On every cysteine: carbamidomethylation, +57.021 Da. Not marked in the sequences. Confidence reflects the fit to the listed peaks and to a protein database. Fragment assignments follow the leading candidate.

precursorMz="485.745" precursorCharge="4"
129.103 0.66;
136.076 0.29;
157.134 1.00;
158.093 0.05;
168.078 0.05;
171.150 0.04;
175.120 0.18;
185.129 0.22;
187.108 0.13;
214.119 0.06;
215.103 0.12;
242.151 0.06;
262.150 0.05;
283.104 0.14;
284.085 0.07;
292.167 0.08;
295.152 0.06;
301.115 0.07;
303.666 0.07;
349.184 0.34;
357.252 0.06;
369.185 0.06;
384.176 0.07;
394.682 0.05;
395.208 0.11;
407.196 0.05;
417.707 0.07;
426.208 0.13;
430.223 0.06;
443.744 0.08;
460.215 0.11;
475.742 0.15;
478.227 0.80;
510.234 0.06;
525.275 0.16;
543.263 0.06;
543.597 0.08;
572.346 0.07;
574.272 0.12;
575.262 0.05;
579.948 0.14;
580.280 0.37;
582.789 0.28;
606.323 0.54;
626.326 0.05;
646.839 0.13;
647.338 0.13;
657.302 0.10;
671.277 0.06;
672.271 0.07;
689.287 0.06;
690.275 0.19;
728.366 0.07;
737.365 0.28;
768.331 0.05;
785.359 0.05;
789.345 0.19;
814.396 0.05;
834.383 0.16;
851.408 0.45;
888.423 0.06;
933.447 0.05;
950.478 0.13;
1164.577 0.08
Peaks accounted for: 175.120 is y1 | 262.150 is y2 | 349.184 is y3 | 478.227 is y4 | 606.323 is y5 | 303.666 is y5++ | 737.365 is y6 | 369.185 is y6++ | 851.408 is y7 | 426.208 is y7++ | 950.478 is y8 | 475.742 is y8++ | 525.275 is y9++ | 1164.577 is y10 | 582.789 is y10++ | 646.839 is y11++ | 728.366 is y12++ | 814.396 is y14++ | 543.263 is y14+++ | 185.129 is b2 | 158.093 is y1-NH3 | 460.215 is y4-H2O | 295.152 is y5-NH3++ | 834.383 is y7-NH3 | 933.447 is y8-NH3 | 574.272 is y10-NH3++ | 157.134 is a2 | 187.108 is internal-DV-CO | 214.119 is internal-VN | 215.103 is internal-DV | 242.151 is internal-LQ | 292.167 is internal-YK | 301.115 is internal-QGD | 407.196 is internal-DYK | 136.076 is immonium Y | 543.597 is y14+++ iso1 | 647.338 is y11++ iso1
Proposed peptides:
1. ALQGDYKDVVNMKESSR	99%
Modifications: none
Formula: C81H134N24O29S
Matched intensity: 69%
Bonds covered: 14 of 16
Protein: Transmembrane and coiled-coil domain-containing protein 3 (TMCO3, Q6UWJ1)
Precursor neutral mass: 1938.951 Da

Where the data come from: The sample analysed here came from Homo sapiens. The protein sample was treated with trypsin for digestion. Spectra were acquired by HCD fragmentation.